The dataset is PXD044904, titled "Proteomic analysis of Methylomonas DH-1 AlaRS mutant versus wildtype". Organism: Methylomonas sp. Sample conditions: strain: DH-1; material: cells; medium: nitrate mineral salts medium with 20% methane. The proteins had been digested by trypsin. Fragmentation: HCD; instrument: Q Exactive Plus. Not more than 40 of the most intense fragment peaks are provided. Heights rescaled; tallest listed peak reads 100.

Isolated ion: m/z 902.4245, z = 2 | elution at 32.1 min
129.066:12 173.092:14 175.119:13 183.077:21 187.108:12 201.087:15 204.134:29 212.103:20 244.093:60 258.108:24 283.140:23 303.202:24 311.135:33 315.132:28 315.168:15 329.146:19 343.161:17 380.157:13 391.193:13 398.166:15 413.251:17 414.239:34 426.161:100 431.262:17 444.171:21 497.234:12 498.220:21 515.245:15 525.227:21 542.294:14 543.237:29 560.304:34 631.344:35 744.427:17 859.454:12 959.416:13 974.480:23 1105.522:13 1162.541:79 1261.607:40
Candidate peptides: no confident match
Measured neutral mass: 1802.834 Da